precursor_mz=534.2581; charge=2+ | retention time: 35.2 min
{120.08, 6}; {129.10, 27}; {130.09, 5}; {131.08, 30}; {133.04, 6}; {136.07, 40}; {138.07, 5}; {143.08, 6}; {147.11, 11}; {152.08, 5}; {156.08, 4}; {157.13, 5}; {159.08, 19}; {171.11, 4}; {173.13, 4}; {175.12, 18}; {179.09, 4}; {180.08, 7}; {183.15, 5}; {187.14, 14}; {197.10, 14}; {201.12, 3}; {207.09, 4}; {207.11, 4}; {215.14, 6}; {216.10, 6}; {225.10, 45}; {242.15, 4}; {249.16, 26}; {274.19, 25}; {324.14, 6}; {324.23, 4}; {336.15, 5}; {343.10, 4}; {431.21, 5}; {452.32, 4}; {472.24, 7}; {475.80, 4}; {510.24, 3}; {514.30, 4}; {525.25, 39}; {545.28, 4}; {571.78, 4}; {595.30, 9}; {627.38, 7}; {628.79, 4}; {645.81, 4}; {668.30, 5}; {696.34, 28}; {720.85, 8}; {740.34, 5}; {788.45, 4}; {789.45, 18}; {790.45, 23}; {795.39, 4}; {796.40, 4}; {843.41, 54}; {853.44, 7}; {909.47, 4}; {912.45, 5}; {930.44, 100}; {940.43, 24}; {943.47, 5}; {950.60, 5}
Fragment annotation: 175.12 [y1]; 595.30 [y4]; 696.34 [y5]; 843.41 [y6]; 930.44 [y7]; 225.10 [b2]; 431.21 [y3-NH3]; 207.09 [b2-H2O]; 197.10 [a2]; 525.25 [parent-H2O++]; 120.08 [immonium F]; 133.04 [immonium C(cam)]
Likeliest peptide: HSFTFC[Carbamidomethyl]LR
Assignment confidence: very high
Also possible: none
Mass error: -0.2 ppm | Share of listed intensity explained: 42% | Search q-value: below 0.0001 | Source protein: Eukaryotic translation initiation factor 3 subunit A (egl-45, P34339) | Stretches of unproven order: F5-L7

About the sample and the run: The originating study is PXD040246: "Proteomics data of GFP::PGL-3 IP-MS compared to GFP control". Sample species: Caenorhabditis elegans. Sample details: material: embryos; treatment: heat stress (26 °C); extract: GFP-Trap immunoprecipitation. Proteolytic enzyme: trypsin. The fragmentation method was HCD, and the measurements were made on Orbitrap Exploris 480.